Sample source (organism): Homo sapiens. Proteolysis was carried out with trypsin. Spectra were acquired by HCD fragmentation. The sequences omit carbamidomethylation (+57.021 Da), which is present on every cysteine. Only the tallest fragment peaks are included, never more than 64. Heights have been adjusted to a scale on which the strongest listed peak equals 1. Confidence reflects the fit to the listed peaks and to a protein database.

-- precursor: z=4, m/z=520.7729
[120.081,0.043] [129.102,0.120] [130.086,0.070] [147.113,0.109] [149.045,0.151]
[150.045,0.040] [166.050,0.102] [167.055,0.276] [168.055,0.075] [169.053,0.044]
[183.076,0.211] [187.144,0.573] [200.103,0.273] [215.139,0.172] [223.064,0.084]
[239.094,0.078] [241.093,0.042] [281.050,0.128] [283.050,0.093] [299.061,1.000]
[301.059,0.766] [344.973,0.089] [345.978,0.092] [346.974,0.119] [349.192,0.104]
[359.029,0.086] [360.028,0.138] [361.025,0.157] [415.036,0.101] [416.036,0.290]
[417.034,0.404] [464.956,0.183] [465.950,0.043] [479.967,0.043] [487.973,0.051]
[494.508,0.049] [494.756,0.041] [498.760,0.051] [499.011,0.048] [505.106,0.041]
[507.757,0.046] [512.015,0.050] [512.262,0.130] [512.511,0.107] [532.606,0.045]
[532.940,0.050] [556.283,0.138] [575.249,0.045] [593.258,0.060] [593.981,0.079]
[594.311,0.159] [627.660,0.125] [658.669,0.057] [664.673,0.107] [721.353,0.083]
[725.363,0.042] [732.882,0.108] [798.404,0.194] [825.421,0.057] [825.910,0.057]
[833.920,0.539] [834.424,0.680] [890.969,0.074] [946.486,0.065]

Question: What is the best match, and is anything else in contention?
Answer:
1. AQTLAMNVRNFLKEDAMK - confident, 99%

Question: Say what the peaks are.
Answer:
imm. F: 120.081
y1-H2O: 129.102
y1-NH3: 130.086
y1: 147.113
b2-NH3: 183.076
b2: 200.103
y3: 349.192
y13 3+: 532.606
y13 3+ M+1: 532.940
y14 3+: 556.283
y5-H2O: 575.249
y5: 593.258
y15 3+: 593.981
y15 3+ M+1: 594.311
y16 3+: 627.660
y6: 721.353
y12 2+: 732.882
y13 2+: 798.404
y14 2+: 833.920
y14 2+ M+1: 834.424

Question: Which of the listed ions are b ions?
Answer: b2.